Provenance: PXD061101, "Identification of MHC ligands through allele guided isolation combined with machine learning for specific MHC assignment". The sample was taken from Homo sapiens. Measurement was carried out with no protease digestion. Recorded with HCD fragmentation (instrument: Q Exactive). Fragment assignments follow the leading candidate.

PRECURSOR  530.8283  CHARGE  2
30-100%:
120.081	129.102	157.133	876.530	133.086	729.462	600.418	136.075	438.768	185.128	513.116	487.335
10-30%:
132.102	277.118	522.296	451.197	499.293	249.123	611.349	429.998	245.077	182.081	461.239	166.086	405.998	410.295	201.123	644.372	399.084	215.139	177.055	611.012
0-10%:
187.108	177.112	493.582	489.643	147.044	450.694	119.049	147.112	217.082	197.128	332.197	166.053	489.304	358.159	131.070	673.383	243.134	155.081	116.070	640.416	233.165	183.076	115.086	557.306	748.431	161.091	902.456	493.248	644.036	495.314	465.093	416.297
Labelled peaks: 147.112: y1, 416.297: y3, 487.335: y4, 600.418: y5, 729.462: y6, 876.530: y7, 438.768: y7 2+, 495.314: y8 2+, 185.128: b2, 332.197: b3, 461.239: b4, 129.102: y1-H2O, 157.133: a2, 215.139: internal-EI-CO, 243.134: internal-EI, 249.123: internal-FE-CO, 277.118: internal-FE, 120.081: immonium F
Peptide candidates: {"ALFEIALRK": "almost certain"}
Molecular formula: C50H85N13O12
Calculated mass: 1059.6441 Da
Explained intensity: 52%
Bond coverage: 7 of 8
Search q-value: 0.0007
Protein match: Activating signal cointegrator 1 complex subunit 3 (ASCC3, Q8N3C0)
Protein positions: 1092-1100